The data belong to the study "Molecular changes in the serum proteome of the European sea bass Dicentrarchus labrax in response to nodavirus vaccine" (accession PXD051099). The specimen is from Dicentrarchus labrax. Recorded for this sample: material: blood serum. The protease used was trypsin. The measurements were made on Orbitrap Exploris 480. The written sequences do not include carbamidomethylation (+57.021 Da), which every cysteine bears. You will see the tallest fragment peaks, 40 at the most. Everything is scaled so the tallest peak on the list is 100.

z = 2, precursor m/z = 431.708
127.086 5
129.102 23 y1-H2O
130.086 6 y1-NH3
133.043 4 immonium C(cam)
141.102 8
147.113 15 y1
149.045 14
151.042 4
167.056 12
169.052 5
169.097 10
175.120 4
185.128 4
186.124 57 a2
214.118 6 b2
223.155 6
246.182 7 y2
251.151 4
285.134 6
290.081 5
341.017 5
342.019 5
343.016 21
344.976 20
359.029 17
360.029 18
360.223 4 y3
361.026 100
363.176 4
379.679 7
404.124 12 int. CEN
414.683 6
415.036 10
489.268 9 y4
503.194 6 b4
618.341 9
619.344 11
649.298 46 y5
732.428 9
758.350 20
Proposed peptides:
1. NVCENVK (confident)
Chemical formula: C34H59N11O13S
Calculated monoisotopic mass: 861.4015 Da
Intensity explained: 36%
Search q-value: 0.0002
Measured neutral mass: 861.401 Da
Order taken from the database: N1-V2